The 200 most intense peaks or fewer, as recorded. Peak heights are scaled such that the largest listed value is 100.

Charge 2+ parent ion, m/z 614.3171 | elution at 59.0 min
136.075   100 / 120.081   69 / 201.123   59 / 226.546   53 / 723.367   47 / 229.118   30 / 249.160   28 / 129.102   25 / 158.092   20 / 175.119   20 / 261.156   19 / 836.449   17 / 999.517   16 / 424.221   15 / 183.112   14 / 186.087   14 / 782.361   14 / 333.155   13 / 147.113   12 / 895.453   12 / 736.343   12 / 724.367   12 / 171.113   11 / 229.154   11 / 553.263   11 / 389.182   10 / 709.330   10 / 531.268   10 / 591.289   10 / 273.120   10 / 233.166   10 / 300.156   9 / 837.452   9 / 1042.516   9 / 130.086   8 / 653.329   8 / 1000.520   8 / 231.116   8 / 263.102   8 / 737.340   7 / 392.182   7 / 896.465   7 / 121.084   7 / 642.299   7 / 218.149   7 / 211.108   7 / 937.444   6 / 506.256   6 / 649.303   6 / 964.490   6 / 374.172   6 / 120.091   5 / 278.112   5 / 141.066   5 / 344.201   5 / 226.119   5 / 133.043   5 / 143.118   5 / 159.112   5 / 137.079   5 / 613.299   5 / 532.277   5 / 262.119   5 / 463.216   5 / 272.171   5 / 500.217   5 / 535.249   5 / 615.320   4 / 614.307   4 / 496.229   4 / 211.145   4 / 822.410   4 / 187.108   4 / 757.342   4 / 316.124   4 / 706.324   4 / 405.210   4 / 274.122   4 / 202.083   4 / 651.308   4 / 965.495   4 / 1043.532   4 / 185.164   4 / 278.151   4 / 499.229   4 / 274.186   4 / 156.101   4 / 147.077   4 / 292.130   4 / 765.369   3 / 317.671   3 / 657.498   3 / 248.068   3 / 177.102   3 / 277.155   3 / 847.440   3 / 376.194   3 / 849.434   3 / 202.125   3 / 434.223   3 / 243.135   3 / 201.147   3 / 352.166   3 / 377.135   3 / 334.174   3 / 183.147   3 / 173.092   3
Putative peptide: EVYIGIEYNK
Assignment confidence: very strong
Other possibilities: n/a
Mods: none; Formula: C57H86N12O18; Theoretical neutral mass: 1226.6183 Da; Intensity explained: 40%; Bonds covered: 7 of 9; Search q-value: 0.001; Source protein: Ion-translocating oxidoreductase complex subunit C (rnfC, A0ABX5QUL3); Observed mass: 1226.620 Da; Residues whose order the peaks leave open: E1-V2, G5-I6
Identified fragments: 129.102 -> y(1)-H2O | 130.086 -> y(1)-NH3 | 136.075 -> immonium Y | 137.079 -> immonium Y 13C | 147.113 -> y(1) | 201.123 -> a(2) | 202.125 -> a(2) 13C | 211.108 -> b(2)-H2O | 229.118 -> b(2) | 261.156 -> y(2) | 300.156 -> internal-GIE | 334.174 -> internal-YIG | 374.172 -> b(3)-H2O | 392.182 -> b(3) | 424.221 -> y(3) | 463.216 -> internal-GIEY | 535.249 -> y(4)-H2O | 553.263 -> y(4) | 723.367 -> y(6) | 724.367 -> y(6) 13C | 836.449 -> y(7) | 837.452 -> y(7) 13C | 999.517 -> y(8) | 1000.520 -> y(8) 13C
Another precursor seems to contribute: NAFIEFTGNSK, 2+, precursor 614.30. Ions: 186.087 -> b(2) | 333.155 -> b(3) | 405.210 -> y(4) | 506.256 -> y(5) | 653.329 -> y(6) | 895.453 -> y(8) | 1042.516 -> y(9)

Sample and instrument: Biological source: Fervidobacterium changbaicum. Sample conditions: strain: CBS-1; genome: CP026721. Peptides were generated by digestion with trypsin. Data were collected on Orbitrap Exploris 480.